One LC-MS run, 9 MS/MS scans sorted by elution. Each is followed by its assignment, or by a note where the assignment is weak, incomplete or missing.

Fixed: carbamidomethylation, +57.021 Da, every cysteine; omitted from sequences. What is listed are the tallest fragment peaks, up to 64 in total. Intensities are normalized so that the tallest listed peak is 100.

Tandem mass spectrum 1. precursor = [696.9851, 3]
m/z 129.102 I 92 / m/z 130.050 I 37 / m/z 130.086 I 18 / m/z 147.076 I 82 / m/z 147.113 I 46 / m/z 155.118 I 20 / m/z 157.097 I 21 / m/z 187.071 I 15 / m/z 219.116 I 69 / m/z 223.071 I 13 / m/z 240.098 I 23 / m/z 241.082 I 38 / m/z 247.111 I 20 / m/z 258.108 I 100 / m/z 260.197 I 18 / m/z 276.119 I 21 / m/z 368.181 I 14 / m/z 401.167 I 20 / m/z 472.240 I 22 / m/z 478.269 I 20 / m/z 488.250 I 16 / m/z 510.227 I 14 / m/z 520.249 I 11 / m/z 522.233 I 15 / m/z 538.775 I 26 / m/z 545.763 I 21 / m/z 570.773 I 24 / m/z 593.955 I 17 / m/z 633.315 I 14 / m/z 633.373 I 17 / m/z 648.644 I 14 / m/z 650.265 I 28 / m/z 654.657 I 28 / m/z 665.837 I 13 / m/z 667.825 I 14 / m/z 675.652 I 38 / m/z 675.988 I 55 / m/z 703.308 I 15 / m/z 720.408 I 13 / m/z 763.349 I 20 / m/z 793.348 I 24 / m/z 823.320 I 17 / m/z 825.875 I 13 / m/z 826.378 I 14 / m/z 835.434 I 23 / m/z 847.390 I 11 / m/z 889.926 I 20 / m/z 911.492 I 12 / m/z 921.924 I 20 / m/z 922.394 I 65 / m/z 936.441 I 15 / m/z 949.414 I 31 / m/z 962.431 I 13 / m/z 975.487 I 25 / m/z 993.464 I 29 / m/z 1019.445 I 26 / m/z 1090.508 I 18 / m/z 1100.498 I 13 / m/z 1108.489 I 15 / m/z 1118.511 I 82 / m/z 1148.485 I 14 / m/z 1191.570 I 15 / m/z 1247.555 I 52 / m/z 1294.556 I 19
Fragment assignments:
y1	147.113
y2	260.197
y9²⁺	520.249
y10²⁺	570.773
y16²⁺	921.924
b2	247.111
b5	650.265
b6	763.349
b8	949.414
y1-H2O	129.102
y1-NH3	130.086
a2	219.116
parent-CH4SO³⁺	675.652
parent-CH4SO³⁺ iso1	675.988
Proposed peptide: M(+15.99)VKDCLADTGM(+31.99)DNKAMLK
ID confidence: 30%
Could also be: M(+15.99)VKDCLADTGMDNKAM(+31.99)LK, probability 10%; other, probability 60%
Measured neutral mass: 2087.933 Da

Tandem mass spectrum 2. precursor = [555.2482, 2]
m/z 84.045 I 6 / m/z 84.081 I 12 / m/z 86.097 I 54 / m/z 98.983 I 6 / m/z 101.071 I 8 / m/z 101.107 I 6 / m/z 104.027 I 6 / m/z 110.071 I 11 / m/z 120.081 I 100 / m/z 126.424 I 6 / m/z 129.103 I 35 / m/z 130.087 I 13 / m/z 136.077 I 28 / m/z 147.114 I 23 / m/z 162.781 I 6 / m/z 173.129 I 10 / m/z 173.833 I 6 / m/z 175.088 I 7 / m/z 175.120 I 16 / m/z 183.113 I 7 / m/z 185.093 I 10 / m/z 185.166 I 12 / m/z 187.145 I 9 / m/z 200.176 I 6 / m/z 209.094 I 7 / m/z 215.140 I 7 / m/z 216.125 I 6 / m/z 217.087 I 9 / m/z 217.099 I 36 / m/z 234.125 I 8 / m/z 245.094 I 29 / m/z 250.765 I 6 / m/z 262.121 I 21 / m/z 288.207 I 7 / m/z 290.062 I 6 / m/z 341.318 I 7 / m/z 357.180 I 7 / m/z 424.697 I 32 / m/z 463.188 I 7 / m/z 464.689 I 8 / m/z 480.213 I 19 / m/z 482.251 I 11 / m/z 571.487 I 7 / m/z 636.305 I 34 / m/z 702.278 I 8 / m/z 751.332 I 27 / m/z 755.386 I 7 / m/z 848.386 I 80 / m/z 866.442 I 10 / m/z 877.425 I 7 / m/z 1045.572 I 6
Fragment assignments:
y1	147.114
y3	480.213
y5	636.305
y6	751.332
y7	848.386
y7²⁺	424.697
b2	262.121
y1-H2O	129.103
y1-NH3	130.087
y3-NH3	463.188
b2-NH3	245.094
a2	234.125
int(PDGVW(+31.99)D)	702.278
immonium K-NH3	84.081
immonium K	101.107
immonium F	120.081
Proposed peptide: FNPDGVW(+31.99)DK
ID confidence: 90%
Molecular formula: C50H68N12O17
Monoisotopic mass: 1108.4825 Da
Share of listed intensity explained: 55%
Protein: Isoleucine--tRNA ligase (ileS, A0AAD1BKA8)
Measured neutral mass: 1108.482 Da
Residues the ladder does not order: F1-N2, G5-V6, W7-D8

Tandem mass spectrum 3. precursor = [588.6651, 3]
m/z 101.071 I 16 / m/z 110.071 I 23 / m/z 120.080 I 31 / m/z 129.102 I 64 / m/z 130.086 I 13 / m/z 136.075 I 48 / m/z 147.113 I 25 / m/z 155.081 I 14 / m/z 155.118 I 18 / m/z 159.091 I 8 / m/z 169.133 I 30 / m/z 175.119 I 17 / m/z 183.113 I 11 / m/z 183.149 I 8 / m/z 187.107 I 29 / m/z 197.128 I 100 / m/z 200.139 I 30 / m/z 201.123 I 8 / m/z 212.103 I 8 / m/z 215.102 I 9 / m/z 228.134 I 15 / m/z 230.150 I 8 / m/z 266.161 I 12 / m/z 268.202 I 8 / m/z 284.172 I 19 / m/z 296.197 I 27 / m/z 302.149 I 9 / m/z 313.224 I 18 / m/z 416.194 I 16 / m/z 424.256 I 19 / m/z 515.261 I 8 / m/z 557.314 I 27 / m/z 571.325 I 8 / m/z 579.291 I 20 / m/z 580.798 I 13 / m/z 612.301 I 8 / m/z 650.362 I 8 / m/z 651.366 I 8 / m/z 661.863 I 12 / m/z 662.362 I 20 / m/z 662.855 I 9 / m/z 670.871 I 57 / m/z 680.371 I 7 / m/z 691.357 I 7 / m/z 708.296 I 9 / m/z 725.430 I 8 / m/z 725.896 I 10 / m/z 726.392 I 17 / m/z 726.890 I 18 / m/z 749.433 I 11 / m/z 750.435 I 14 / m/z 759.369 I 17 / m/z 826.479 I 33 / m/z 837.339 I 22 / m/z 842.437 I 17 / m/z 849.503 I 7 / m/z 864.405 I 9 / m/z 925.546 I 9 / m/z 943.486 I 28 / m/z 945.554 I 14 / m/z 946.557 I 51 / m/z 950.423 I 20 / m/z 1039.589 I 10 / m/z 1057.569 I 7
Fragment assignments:
y1	147.113
y2	284.172
y6	725.430
y7	826.479
y8	925.546
y9	1039.589
y12²⁺	670.871
b2	197.128
b3	296.197
b4	424.256
y1-H2O	129.102
y1-NH3	130.086
y2-H2O	266.161
y12-H2O²⁺	661.863
y12-NH3²⁺	662.362
y13-H2O²⁺	725.896
y13-NH3²⁺	726.392
a2	169.133
a3	268.202
int(PGF)	302.149
int(AKL)	313.224
int(PGFN)	416.194
int(PGFNV)	515.261
immonium Q	101.071
immonium H	110.071
immonium F	120.080
y13-NH3²⁺ iso1	726.890
Proposed peptide: (+26.02)-LGVQPGFNVTAKLEHK
ID confidence: 85%
Could also be: other, probability 15%
Monoisotopic mass: 1762.9730 Da
Share of listed intensity explained: 53%
Measured neutral mass: 1762.973 Da
Residues the ladder does not order: L1-G2, P5-F7, A11-E14

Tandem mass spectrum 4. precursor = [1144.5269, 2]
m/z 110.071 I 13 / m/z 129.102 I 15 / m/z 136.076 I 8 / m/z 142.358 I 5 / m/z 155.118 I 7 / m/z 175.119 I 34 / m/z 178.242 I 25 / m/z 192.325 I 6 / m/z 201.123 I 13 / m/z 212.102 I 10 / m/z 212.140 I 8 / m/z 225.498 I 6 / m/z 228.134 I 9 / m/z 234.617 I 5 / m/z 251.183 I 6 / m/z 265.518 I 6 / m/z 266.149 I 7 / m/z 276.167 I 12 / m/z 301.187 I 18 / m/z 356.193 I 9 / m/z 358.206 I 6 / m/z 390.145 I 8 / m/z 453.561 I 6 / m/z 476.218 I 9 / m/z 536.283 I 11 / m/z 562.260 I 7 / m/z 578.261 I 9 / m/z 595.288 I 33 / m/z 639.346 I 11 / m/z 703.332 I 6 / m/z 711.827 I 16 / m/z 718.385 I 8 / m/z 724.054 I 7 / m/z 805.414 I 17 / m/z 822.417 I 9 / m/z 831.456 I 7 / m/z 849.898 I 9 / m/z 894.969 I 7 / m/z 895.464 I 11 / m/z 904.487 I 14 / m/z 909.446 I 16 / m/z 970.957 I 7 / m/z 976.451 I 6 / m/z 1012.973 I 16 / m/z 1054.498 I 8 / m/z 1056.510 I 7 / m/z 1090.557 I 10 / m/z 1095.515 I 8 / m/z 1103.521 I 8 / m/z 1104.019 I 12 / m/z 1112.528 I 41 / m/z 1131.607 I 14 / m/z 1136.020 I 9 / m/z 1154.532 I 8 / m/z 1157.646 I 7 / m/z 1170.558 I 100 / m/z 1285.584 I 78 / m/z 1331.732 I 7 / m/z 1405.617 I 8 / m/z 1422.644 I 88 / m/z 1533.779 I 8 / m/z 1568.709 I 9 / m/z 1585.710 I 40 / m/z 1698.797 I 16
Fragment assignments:
y1	175.119
y5	595.288
y7	822.417
y8	909.446
y9	1056.510
y11	1170.558
y12	1285.584
y13	1422.644
y13²⁺	711.827
y14	1585.710
y15	1698.797
y15²⁺	849.898
y17²⁺	970.957
b2	201.123
b4	476.218
y3-NH3	358.206
y5-NH3	578.261
y10-H2O	1095.515
y13-NH3	1405.617
b6-CH4SO	639.346
b9-CH4SO	1054.498
parent-CH4SO²⁺	1112.528
parent-NH3²⁺	1136.020
int(NL)	228.134
int(QNL)	356.193
int(M(+15.99)QN)	390.145
immonium H	110.071
immonium Y	136.076
Proposed peptide: VTM(+15.99)QNLYHDGGFSNIGM(+31.99)SLR
ID confidence: 85%
Could also be: other, probability 15%
Molecular formula: C96H150N28O33S2
Monoisotopic mass: 2287.0362 Da
Share of listed intensity explained: 64%
Measured neutral mass: 2287.039 Da
Residues the ladder does not order: V1-T2, N14-I15, G16-L19

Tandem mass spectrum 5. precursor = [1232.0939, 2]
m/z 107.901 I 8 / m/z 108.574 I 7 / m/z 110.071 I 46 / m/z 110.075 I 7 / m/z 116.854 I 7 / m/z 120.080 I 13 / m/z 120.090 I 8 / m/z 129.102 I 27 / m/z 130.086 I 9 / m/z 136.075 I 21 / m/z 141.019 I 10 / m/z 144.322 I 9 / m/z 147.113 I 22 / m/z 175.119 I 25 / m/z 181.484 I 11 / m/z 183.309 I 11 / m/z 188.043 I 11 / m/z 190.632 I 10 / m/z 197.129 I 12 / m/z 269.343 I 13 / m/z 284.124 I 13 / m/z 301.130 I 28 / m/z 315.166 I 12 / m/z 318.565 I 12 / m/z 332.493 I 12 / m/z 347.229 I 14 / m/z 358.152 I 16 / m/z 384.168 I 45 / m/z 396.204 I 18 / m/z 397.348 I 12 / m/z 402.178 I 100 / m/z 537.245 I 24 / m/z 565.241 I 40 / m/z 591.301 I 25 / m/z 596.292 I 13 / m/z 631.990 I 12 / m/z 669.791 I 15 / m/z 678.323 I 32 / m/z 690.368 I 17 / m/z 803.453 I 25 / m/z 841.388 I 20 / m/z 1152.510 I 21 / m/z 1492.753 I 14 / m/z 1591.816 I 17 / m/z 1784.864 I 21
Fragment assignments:
y1	147.113
y3	347.229
y5	591.301
y6	690.368
y7	803.453
y13	1492.753
y15	1784.864
b3	402.178
b4	565.241
b5	678.323
b6	841.388
y1-H2O	129.102
y1-NH3	130.086
b3-H2O	384.168
a4	537.245
int(HY)	301.130
immonium H	110.071
immonium Y	136.075
Proposed peptide: YTHYIYETECSIVLVDESIK at M+1
ID confidence: 99%
Molecular formula: C111H168N24O37S
Monoisotopic mass: 2461.1723 Da
Share of listed intensity explained: 61%
Protein: UDP-3-O-acylglucosamine N-acyltransferase (lpxD, A0A2A6EGN5)
Measured neutral mass: 2462.173 Da (M+1 peak)
Residues the ladder does not order: Y1-H3, T8-V13, D16-E17, S18-I19

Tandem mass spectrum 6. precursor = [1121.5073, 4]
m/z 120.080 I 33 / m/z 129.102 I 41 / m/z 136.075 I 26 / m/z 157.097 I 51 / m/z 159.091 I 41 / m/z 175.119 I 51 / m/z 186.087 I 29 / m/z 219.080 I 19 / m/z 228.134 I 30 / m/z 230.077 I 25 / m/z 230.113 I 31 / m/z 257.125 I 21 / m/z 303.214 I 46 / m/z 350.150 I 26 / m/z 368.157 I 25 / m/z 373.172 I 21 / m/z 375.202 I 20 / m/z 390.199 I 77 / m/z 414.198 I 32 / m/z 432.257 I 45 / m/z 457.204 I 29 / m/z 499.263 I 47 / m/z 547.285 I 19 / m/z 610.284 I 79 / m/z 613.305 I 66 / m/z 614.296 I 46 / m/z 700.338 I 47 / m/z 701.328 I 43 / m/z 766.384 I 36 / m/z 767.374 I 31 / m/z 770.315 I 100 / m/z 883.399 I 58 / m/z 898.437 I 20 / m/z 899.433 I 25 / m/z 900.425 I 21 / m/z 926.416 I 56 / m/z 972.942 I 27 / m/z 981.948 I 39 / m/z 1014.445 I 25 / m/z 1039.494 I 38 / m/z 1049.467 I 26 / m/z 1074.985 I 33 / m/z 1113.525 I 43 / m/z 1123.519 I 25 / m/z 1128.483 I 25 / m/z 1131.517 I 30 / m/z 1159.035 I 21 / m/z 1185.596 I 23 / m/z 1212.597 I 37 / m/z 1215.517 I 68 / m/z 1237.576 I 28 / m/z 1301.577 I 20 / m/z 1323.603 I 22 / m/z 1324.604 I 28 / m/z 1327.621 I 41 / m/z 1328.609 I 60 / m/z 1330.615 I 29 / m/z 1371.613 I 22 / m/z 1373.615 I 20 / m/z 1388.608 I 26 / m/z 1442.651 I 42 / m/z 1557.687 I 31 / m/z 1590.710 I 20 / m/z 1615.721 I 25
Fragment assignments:
y3	390.199
y5	610.284
y6	770.315
y7	883.399
y8	1014.445
y9	1128.483
y10	1215.517
y11	1328.609
b6	613.305
b7	700.338
b9	898.437
b11	1113.525
b12	1212.597
b13	1327.621
b14	1442.651
b15	1557.687
b18²⁺	981.948
b19²⁺	1074.985
b20²⁺	1131.517
y1-H2O	129.102
y3-NH3	373.172
y20-H2O²⁺	1159.035
b2-NH3²⁺	120.080
b18-H2O²⁺	972.942
b22-NH3²⁺	1237.576
int(VG)	157.097
int(AN)	186.087
int(AM(+15.99))	219.080
int(QV)	228.134
int(ND)	230.077
int(TQ)	230.113
int(GQA)	257.125
int(YW)	350.150
int(FNL)	375.202
int(PTSQ)	414.198
immonium Y	136.075
immonium W	159.091
Proposed peptide: RVGANDSPTSQVDN(+0.98)DNKYWITQGQAM(+15.99)FNLSNMLCGYNEK
ID confidence: 60%
Could also be: RVGANDSPTSQVDNDN(+0.98)KYWITQGQAM(+15.99)FNLSNMLCGYNEK, probability 35%
Protein: Cell envelope biogenesis protein OmpA (CLI71_03595, A0A2A6EGI4)
Measured neutral mass: 4482.000 Da

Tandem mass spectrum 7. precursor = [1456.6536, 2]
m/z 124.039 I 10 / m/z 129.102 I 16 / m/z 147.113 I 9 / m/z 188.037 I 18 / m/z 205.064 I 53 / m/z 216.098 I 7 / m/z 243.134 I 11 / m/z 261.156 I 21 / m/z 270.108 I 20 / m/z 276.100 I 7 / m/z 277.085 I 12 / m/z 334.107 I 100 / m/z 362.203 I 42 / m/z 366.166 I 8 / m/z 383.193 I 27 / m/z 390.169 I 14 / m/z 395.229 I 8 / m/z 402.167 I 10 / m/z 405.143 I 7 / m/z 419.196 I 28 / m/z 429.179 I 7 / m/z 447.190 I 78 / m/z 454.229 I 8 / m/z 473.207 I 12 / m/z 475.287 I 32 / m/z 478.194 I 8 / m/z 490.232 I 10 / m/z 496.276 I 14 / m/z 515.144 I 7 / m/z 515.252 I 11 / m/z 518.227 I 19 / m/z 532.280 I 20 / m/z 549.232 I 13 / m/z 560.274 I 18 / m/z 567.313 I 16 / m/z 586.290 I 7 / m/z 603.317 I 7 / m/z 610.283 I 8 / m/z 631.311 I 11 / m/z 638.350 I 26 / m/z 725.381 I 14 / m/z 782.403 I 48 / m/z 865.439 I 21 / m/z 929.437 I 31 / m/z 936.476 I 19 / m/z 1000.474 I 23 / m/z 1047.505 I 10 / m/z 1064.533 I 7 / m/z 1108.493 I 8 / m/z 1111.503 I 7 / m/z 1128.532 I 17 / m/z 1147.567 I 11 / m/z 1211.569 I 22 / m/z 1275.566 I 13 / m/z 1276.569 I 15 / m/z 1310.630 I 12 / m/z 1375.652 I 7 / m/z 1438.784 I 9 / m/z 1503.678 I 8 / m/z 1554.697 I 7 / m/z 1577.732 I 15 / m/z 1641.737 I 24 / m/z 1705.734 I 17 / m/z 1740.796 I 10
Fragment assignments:
y1	147.113
y2	261.156
y3	362.203
y4	475.287
y5	638.350
y6	725.381
y7	782.403
y11	1275.566
y13	1503.678
y15	1705.734
b2	205.064
b3	334.107
b4	447.190
b5	560.274
b6	631.311
b10	1108.493
y1-H2O	129.102
b3-CH4SO	270.108
b4-CH4SO	383.193
b4-H2O	429.179
b5-CH4SO	496.276
b6-CH4SO	567.313
a4	419.196
a5	532.280
a6	603.317
int(TN)	216.098
int(EL)	243.134
int(MGS)	276.100
int(M(+15.99)E)	277.085
int(M(+15.99)EL)	390.169
int(SENF)	478.194
int(ENFV)	490.232
y11 iso1	1276.569
Proposed peptide: GM(+15.99)ELIASENFVSDEVM(+31.99)QAMGSYLTNK
ID confidence: 50%
Could also be: GM(+15.99)ELIASENFVSDEVMQAM(+31.99)GSYLTNK, probability 35%
Protein: Serine hydroxymethyltransferase (glyA, A0A2G8I1R4)
Measured neutral mass: 2911.293 Da

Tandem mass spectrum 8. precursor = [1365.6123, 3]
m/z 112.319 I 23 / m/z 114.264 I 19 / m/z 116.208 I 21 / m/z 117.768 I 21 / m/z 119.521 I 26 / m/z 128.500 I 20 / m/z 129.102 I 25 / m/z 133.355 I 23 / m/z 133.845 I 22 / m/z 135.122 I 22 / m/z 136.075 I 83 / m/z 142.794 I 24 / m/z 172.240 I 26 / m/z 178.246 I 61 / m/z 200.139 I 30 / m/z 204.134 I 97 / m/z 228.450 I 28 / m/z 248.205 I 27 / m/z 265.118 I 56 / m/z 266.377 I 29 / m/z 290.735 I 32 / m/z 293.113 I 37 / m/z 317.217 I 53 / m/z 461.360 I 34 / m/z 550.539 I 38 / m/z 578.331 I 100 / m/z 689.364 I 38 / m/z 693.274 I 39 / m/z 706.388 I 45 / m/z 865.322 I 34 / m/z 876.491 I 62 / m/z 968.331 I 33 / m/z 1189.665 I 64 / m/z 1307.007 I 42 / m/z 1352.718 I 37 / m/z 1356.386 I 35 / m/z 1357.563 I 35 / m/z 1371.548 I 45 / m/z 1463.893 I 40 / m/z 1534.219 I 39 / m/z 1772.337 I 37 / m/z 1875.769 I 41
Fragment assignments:
y2	204.134
y3	317.217
y5	578.331
y6	706.388
y8	876.491
y11	1189.665
y12	1352.718
b2	293.113
b6	693.274
b24²⁺	1371.548
y1-H2O	129.102
y6-NH3	689.364
a2	265.118
immonium Y	136.075
Proposed peptide: YEGDLDGYDQGYGNRGWDSHDNNLYAELGLQFNLGK at M+1
ID confidence: 80%
Could also be: other, probability 20%
Measured neutral mass: 4093.815 Da (M+1 peak)

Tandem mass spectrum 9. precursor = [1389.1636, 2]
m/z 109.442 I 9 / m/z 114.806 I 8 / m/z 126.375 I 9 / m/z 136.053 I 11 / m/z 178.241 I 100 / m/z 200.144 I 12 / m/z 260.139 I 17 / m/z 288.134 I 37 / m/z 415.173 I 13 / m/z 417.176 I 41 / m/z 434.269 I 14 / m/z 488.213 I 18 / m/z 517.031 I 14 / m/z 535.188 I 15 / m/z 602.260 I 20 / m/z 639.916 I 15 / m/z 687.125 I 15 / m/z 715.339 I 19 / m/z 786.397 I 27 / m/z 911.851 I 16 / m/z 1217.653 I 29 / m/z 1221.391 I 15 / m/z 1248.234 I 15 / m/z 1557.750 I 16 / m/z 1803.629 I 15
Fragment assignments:
y12	1217.653
b2	288.134
b3	417.176
b4	488.213
b5	602.260
b6	715.339
a2	260.139
Proposed peptide: (+26.02)-NFEANIPM(+15.99)GFFSYPVSQAADIAAFK
ID confidence: 40%
Could also be: other, probability 60%
Measured neutral mass: 2776.313 Da

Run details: Organism: Prevotella intermedia ATCC 25611 = DSM 20706. The sample: strain: ATCC 25611; medium: brain-heart infusion and tryptic soy broth with hemin, vitamin K and cysteine; time: 24 h growth. Digestion of the proteins employed trypsin. The data come from Orbitrap Fusion Lumos.